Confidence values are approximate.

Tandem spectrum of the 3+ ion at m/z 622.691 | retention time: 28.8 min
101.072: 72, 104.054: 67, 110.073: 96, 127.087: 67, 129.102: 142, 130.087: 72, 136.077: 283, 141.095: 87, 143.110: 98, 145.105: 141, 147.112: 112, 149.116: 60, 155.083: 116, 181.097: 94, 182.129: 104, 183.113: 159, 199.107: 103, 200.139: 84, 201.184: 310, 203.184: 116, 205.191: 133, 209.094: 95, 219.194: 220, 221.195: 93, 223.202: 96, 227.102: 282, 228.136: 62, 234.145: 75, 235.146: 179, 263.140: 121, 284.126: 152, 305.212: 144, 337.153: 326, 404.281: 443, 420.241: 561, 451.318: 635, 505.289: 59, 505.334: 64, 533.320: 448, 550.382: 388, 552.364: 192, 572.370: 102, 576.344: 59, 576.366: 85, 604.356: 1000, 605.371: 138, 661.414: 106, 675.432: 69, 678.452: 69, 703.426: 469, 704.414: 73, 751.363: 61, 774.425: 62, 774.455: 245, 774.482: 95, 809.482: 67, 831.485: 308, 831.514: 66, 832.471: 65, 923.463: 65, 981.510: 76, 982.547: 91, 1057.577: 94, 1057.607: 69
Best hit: [iTRAQ8plex]-DLAVAGPEMQVK[iTRAQ8plex]
Posterior probability: 99%
Alternative assignments: nothing close
Chemical formula: C68[13C]14H140N20[15N]2O24S; Backbone bonds with an ion: 10 of 11
Assigned peaks: 604.356 b3 | 451.318 y1 | 420.241 b1 | 703.426 b4 | 533.320 b2 | 550.382 y2 | 831.485 b6 | 227.102 internal PE | 774.455 b5 | 305.212 whole tag | 155.083 internal GP | 661.414 y3-NH3 | 199.107 internal PE-CO | 1057.577 b8 | 576.366 a3 | 101.072 immonium Q | 678.452 y3 | 675.432 a4 | 809.482 y4 | 127.087 internal GP-CO | 104.054 immonium M | 505.334 a2

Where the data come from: This sample is of Felis catus origin. Recorded for this sample: time: 7 days post-infection. Digestion: trypsin. Instrument for these spectra: TripleTOF 5600.